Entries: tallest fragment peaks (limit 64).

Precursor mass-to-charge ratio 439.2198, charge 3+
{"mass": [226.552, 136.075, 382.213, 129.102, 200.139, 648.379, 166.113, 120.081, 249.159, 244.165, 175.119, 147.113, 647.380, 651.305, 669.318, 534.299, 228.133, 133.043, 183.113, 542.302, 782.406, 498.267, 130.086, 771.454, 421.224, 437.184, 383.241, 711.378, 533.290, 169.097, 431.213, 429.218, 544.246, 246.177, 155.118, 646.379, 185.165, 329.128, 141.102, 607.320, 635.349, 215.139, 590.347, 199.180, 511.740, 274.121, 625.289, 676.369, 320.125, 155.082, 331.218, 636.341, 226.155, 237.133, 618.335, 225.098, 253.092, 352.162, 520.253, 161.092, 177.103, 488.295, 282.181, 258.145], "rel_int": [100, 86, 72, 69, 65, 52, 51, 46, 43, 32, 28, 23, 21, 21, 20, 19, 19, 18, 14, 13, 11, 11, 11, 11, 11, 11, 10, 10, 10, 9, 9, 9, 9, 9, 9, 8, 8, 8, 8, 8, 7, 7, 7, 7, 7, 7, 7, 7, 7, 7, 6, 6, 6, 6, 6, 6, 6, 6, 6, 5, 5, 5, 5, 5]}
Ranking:
* YIC[+57.0215]PANVDHVK (95%)
Molecular formula: C58H90N16O17S | Intensity explained: 29% | Cleavages seen: 8 of 10 | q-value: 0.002 | Protein match: Ion-translocating oxidoreductase complex subunit C (rnfC, A0ABX5QUL3) | Position in protein: 408-418 | Species: Fervidobacterium changbaicum | Peptide ends: one end was not made by the enzyme
Peak labels:
mz,ion
147.113,y1
246.177,y2
383.241,y3
498.267,y4
711.378,y6
782.406,y7
520.253,y9 2+
437.184,b3
129.102,y1-H2O
130.086,y1-NH3
511.740,y9-NH3 2+
249.159,a2
329.128,internal-C[+57.0215]PA
352.162,internal-VDH
133.043,immonium C(cam)
136.075,immonium Y

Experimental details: Origin (species): Fervidobacterium changbaicum. The sample: strain: CBS-1; genome: CP026721. Digest: trypsin. Instrument: Orbitrap Exploris 480.